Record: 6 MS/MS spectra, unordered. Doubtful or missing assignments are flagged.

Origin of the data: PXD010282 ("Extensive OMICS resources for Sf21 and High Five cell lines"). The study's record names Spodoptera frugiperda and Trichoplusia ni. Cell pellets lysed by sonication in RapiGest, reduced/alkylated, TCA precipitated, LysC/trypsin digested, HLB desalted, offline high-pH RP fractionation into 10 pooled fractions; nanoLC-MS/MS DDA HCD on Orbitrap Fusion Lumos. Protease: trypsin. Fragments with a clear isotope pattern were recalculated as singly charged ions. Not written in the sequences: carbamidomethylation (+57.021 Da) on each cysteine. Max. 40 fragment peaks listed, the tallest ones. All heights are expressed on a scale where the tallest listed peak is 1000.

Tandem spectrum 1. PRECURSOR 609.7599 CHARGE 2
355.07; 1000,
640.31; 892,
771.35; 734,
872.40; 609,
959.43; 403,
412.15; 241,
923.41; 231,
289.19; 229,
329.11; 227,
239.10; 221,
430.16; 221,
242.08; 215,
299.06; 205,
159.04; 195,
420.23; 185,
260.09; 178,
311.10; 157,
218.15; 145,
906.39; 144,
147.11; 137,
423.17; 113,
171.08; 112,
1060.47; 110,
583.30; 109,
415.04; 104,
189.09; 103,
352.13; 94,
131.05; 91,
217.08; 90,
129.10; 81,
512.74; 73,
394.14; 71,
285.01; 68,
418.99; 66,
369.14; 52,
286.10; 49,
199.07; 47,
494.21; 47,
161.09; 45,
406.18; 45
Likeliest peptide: [+43.0058]-DTSTMGYMAAK [fairly high, 90%]
Bond coverage: 10 of 10
Assignments: y1 = 147.11, y2 = 218.15, y3 = 289.19, y4 = 420.23, y5 = 583.30, y6 = 640.31, y7 = 771.35, y8 = 872.40, y9 = 959.43, y10 = 1060.47, b1 = 159.04, b2 = 260.09, y1-H2O = 129.10, b2-H2O = 242.08, b3-H2O = 329.11, b4-H2O = 430.16, a1 = 131.05, internal TS-CO = 161.09, internal TS-H2O = 171.08, internal TS = 189.09, internal MGY = 352.13, internal GYMA = 423.17

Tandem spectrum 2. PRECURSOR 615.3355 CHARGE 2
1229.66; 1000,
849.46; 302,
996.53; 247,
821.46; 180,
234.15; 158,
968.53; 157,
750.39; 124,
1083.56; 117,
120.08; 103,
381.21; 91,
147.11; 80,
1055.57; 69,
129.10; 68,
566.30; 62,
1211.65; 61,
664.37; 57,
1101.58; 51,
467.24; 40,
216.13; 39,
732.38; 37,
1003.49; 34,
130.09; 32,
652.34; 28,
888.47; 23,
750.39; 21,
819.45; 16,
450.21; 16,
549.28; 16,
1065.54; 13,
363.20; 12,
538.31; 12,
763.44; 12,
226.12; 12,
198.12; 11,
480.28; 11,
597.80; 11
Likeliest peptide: VN[-17.0265]NRVPSVFSK [very low, 35%]; alternatively VNN[-17.0265]RVPSVFSK [very low, 35%]; alternatively anything else [very low, 30%]
Assignments (first sequence): y1 = 147.11, y2 = 234.15, y3 = 381.21, y4 = 480.28, y6 = 664.37, y7 = 763.44, b4 = 467.24, b5 = 566.30, b7 = 750.39, b8 = 849.46, b9 = 996.53, b10 = 1083.56, y1-H2O = 129.10, y1-NH3 = 130.09, y2-H2O = 216.13, y3-H2O = 363.20, b4-NH3 = 450.21, b5-NH3 = 549.28, b7-H2O = 732.38, b10-H2O = 1065.54, a5 = 538.31, a8 = 821.46, a9 = 968.53, a10 = 1055.57, p = 1229.66, immonium F = 120.08

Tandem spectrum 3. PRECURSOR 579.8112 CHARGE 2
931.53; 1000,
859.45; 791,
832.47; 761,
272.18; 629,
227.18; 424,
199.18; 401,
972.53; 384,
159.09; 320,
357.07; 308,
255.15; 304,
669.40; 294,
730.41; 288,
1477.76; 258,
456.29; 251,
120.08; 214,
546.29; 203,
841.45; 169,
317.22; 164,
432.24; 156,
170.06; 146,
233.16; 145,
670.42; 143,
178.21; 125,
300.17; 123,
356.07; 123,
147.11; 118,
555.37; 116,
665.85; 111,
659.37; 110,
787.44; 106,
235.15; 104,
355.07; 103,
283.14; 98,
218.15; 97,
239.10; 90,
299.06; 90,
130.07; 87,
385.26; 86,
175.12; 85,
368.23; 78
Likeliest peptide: WLEAINN[+0.9840]GLK [high, 98%]
Bond coverage: 8 of 9
Protein's organism: Trichoplusia ni
Assignments: y1 = 147.11, y3 = 317.22, y4 = 432.24, y5 = 546.29, y6 = 659.37, y7 = 730.41, y8 = 859.45, y9 = 972.53, b2 = 300.17, y8-H2O = 841.45, a2 = 272.18, immonium W = 159.09

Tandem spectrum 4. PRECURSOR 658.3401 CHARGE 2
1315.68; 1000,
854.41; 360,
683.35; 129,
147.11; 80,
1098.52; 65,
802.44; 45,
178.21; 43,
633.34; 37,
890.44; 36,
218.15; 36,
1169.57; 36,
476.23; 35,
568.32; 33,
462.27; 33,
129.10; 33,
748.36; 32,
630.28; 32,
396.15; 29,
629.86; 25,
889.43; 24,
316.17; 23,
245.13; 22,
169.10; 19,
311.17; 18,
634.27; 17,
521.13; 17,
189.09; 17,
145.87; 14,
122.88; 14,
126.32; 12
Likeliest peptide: SRNPLN[+0.9840]GNPFAK [high, 99%]
Bond coverage: 6 of 11
Assignments: y1 = 147.11, y2 = 218.15, y4 = 462.27, y6 = 633.34, y7 = 748.36, b5 = 568.32, b6 = 683.35, b8 = 854.41, b9++ = 476.23, b10 = 1098.52, b11 = 1169.57, y1-H2O = 129.10, p = 1315.68, internal PFA = 316.17

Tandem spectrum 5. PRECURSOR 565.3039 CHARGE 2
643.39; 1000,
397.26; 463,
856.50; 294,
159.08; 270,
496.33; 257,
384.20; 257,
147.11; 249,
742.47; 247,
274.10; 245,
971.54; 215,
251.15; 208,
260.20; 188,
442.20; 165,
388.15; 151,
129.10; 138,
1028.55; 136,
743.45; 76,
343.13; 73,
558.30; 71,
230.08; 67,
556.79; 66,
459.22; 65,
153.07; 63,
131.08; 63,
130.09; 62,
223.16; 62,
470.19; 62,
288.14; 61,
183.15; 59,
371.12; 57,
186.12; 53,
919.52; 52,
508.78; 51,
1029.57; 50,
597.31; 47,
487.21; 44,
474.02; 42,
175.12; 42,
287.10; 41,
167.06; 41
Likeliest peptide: TGN[+0.9840]NVFVHIK [high, 99%]
Bond coverage: 9 of 9
Protein's organism: Trichoplusia ni
Assignments: y1 = 147.11, y2 = 260.20, y3 = 397.26, y4 = 496.33, y5 = 643.39, y6 = 742.47, y7 = 856.50, y8 = 971.54, y9 = 1028.55, b2 = 159.08, b3 = 274.10, b4 = 388.15, b5 = 487.21, y1-H2O = 129.10, y1-NH3 = 130.09, b4-NH3 = 371.12, b5-NH3 = 470.19, a2 = 131.08, a5 = 459.22, p-NH3++ = 556.79, internal HI-CO = 223.16, internal N[+0.9840]N = 230.08, internal HI = 251.15, internal GN[+0.9840]N = 287.10, internal FVH = 384.20

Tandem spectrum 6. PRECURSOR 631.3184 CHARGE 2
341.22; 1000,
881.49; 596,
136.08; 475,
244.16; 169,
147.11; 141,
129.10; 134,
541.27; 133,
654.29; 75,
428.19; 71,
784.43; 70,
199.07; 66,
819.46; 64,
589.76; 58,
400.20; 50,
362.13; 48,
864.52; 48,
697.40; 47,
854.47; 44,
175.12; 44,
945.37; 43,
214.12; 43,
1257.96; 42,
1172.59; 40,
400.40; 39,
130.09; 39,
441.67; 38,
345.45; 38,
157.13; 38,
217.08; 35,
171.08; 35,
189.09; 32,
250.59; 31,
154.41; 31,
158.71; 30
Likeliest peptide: ESYPSGWIPPK at M+1 [high, 99%]
Bond coverage: 7 of 10
Assignments: y1 = 147.11, y2 = 244.16, y3 = 341.22, y6 = 697.40, y7 = 784.43, y8 = 881.49, b2 = 217.08, y1-H2O = 129.10, y1-NH3 = 130.09, b2-H2O = 199.07, b3-H2O = 362.13, a2 = 189.09, internal PSGW = 428.19, internal PSGWI = 541.27, immonium Y = 136.08